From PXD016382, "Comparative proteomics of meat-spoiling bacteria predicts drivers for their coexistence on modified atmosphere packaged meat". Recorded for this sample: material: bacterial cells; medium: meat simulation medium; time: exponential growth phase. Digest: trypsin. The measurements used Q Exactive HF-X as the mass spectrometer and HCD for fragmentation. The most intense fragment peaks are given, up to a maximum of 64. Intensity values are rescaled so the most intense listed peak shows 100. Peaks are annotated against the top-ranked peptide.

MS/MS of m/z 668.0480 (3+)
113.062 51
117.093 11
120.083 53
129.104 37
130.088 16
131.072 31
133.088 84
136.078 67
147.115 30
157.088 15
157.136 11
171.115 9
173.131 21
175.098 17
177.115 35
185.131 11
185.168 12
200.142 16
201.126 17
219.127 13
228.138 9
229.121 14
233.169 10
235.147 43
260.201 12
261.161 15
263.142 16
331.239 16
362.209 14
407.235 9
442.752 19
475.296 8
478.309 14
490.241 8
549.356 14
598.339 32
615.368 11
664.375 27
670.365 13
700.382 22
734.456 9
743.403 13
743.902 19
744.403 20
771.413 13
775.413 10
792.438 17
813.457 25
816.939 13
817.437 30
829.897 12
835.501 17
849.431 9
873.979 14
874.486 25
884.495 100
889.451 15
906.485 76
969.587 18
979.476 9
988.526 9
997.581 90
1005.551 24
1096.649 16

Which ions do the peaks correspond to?
147.115 [y(1) +K] | 260.201 [y(2) +L] | 331.239 [y(3) +A] | 478.309 [y(4) +F] | 664.375 [y(6) +DA] | 792.438 [y(7) +Q] | 906.485 [y(8) +N] | 1005.551 [y(9) +V] | 185.131 [b(2) +IA] | 813.457 [b(7)] | 407.235 [b(7)²⁺] | 884.495 [b(8) +A] | 442.752 [b(8)²⁺] | 997.581 [b(9) +L] | 1096.649 [b(10) +V] | 129.104 [y(1)-H2O] | 130.088 [y(1)-NH3] | 775.413 [y(7)-NH3] | 889.451 [y(8)-NH3] | 988.526 [y(9)-NH3] | 157.136 [a(2)] | 969.587 [a(9)] | 120.083 [immonium F]

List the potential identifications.
  IAIRTEEALVNQDAFALK, probability 99%

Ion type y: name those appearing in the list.
y1, y2, y3, y4, y6, y7, y8 and y9.

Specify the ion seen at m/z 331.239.
You are looking at y(3) at m/z 331.239, which corresponds to the last 3 residues (ALK), charge 1+.

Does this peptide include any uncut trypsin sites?
Missed sites: 1, after R4.